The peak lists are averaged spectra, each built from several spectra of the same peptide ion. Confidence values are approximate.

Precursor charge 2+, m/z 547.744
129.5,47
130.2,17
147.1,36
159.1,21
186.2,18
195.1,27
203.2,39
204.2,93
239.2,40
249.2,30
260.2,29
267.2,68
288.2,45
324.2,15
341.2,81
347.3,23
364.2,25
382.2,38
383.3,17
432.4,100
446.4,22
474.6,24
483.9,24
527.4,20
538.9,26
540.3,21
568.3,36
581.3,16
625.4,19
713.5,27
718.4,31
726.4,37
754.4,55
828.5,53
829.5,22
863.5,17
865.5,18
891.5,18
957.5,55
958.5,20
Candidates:
1) HEDWWHGK | confident, 99%
Modified residues: none | Molecular formula: C51H63N15O13 | Theoretical neutral mass: 1093.4730 Da | Matched intensity: 61% | Bond coverage: 7 of 7 | Stretches of unproven order: none
Peak assignments: {"130.2": "y1-NH3", "147.1": "y1", "159.1": "immonium W", "186.2": "y2-H2O", "204.2": "y2", "239.2": "a2", "249.2": "b2-H2O", "267.2": "b2", "324.2": "y3-NH3", "341.2": "y3", "364.2": "b3-H2O", "382.2": "b3", "446.4": "b6^2", "527.4": "y4", "538.9": "precursor-H2O^2", "568.3": "b4", "713.5": "y5", "754.4": "b5", "828.5": "y6", "829.5": "y6 13C", "891.5": "b6", "957.5": "y7", "958.5": "y7 13C"}

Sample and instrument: Organism: Zea mays. Fragmentation mode: HCD. Expect fragment mass errors of up to 0.5 m/z.